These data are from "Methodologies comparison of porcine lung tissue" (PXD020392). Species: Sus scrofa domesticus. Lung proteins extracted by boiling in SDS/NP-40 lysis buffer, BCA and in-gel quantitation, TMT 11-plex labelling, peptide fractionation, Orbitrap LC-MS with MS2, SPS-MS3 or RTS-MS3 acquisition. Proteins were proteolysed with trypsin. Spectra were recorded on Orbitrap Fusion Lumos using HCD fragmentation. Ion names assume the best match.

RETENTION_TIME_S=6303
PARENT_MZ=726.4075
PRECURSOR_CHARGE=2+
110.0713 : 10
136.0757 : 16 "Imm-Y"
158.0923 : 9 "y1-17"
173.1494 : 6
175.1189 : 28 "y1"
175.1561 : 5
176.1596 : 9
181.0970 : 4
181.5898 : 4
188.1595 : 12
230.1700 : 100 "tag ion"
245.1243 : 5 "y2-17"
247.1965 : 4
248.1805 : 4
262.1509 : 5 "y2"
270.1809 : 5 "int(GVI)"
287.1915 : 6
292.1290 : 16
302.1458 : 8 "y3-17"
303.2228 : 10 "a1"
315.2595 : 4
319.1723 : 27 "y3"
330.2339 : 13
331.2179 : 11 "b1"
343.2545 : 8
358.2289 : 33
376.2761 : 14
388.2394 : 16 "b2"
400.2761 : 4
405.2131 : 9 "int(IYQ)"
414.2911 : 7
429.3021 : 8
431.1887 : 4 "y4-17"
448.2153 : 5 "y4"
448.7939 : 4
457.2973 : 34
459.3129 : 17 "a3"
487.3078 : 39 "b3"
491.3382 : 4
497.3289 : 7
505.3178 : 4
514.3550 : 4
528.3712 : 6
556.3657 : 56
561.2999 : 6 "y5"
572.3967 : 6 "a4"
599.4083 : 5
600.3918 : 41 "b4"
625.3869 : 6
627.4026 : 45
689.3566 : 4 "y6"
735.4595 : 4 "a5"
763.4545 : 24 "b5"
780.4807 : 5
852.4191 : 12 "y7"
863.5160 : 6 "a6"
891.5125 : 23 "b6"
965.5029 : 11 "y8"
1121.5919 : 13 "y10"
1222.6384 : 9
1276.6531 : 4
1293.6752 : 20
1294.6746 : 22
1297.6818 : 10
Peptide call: [TMT6plex]-TGVIYQIEGSR
Reliability: almost certain, 99%
Elemental formula: C61[13C]4H107N16[15N]O20
Error: +1.5 ppm
Intensity explained: 53%
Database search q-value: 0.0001
Observed mass: 1450.800 Da
Residues whose order the peaks leave open: none